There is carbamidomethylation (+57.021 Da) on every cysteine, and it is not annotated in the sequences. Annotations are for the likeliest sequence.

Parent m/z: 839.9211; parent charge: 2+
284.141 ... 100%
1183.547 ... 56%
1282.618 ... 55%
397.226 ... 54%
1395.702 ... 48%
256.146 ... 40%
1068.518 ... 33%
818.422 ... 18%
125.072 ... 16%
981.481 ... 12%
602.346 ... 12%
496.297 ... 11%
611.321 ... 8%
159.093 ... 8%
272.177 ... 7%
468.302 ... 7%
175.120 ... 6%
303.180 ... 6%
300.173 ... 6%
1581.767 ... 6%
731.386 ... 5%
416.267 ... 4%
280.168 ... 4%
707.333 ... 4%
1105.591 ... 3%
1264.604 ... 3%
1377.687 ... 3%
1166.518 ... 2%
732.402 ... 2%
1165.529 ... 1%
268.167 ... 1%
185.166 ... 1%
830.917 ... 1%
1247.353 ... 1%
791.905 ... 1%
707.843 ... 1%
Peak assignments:
b2: 284.141
y9: 1183.547
y10: 1282.618
b3: 397.226
y11: 1395.702
a2: 256.146
y8: 1068.518
y6: 818.422
y7: 981.481
y4: 602.346
b4: 496.297
b5: 611.321
imm W: 159.093
WL-CO internal: 272.177
a4: 468.302
y1: 175.120
y2: 303.180
WL internal: 300.173
y5: 731.386
y3: 416.267
y10-H2O: 1264.604
y11-H2O: 1377.687
y9-NH3: 1166.518
y9-H2O: 1165.529
precursor-H2O++: 830.917
Shortlist:
1. PWLVDSYSEWLQR, 99%
Theoretical neutral mass: 1677.8151 Da
Error: +7.5 ppm
Explained intensity: 93%
Source protein: 4'-phosphopantetheine phosphatase (PANK4, Q9NVE7)
Protein positions: 597-609

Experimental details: In terms of species, the sample is from Homo sapiens. Cleavage enzyme: trypsin. Peptide fragmentation: HCD.